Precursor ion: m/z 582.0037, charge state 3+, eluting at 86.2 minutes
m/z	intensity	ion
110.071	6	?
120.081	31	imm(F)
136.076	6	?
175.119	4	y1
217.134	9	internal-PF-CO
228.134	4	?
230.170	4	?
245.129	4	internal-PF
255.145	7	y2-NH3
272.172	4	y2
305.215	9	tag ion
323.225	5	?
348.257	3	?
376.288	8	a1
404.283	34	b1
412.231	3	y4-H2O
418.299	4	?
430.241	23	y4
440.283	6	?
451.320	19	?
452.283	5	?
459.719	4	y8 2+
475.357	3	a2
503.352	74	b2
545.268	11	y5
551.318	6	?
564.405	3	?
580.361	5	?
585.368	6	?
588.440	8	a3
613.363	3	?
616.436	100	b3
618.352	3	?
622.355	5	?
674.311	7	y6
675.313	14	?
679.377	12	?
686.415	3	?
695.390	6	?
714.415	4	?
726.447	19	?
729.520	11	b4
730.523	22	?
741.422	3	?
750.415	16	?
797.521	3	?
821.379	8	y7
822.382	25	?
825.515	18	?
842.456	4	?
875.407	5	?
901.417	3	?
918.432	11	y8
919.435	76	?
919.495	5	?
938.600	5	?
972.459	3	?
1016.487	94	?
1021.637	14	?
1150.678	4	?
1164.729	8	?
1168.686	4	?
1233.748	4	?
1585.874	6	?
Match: [TMTpro]-VVIIPPFEDGTPR
Posterior probability: 99%
Could also be: nothing close
Modified residues: a TMTpro tag on the N-terminus
Molecular formula: C75[13C]7H131N17[15N]2O22
Monoisotopic mass: 1742.9892 Da
Error: +0.1 ppm
Intensity explained: 44%
Cleavages seen: 11 of 12
Taxon: Rattus norvegicus
Measured neutral mass: 1742.989 Da

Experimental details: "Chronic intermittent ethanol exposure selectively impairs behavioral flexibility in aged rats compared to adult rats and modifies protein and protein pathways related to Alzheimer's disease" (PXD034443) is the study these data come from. The sample was sourced from Rattus norvegicus. Experimental condition: material: hippocampus; time: aged (70 weeks old at start); tmt mix: ethanol gavage and water gavage rats; fraction: 9. The protein sample was treated with trypsin for digestion. Mass spectrometer: Q Exactive HF.